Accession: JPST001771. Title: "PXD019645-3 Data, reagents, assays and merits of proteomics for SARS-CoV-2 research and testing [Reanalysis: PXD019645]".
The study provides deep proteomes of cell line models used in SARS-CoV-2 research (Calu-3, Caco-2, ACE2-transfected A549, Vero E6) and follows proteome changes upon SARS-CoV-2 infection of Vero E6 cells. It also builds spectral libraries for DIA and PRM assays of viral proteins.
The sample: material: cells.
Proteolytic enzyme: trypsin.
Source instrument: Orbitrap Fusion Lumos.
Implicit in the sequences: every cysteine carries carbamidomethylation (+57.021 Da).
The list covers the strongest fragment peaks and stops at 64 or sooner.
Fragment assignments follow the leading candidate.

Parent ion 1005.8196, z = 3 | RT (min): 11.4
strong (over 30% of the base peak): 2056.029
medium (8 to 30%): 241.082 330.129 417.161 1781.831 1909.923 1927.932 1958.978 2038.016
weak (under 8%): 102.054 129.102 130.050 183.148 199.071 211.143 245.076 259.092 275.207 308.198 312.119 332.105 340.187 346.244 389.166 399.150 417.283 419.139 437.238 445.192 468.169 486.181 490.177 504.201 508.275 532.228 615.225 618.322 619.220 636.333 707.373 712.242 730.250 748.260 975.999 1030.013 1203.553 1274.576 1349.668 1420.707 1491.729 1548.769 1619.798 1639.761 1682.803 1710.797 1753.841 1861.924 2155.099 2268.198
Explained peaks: 275.207 -> y2; 346.244 -> y3; 417.283 -> y4; 1349.668 -> y11; 1420.707 -> y12; 1491.729 -> y13; 1548.769 -> y14; 1619.798 -> y15; 1861.924 -> y17; 1958.978 -> y18; 2056.029 -> y19; 2155.099 -> y20; 2268.198 -> y21; 130.050 -> b1; 259.092 -> b2; 330.129 -> b3; 417.161 -> b4; 748.260 -> b7; 129.102 -> y1-H2O; 2038.016 -> y19-H2O; 241.082 -> b2-H2O; 312.119 -> b3-H2O; 399.150 -> b4-H2O; 486.181 -> b5-H2O; 615.225 -> b6-H2O; 730.250 -> b7-H2O; 102.054 -> a1; 389.166 -> a4; 183.148 -> int PL-CO; 211.143 -> int PL; 245.076 -> int ED; 308.198 -> int PPL; 332.105 -> int SED; 340.187 -> int PLE; 419.139 -> int SSED; 437.238 -> int PPLE; 445.192 -> int SEDL; 508.275 -> int PPLEA
Putative peptide: [+42.0106]-SEASSEDLVPPLEAGAAPYREEEEAAKK [very high, 99%]
Modified residues: acetylation on the N-terminus
Molecular formula: C129H203N33O50
Theoretical neutral mass: 3014.4357 Da
Error: +0.4 ppm
Share of listed intensity explained: 77%
Bonds covered: 17 of 27
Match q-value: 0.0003
Neutral mass: 3014.437 Da
Order not shown by the fragments: S5-D7, L12-E13, P18-E24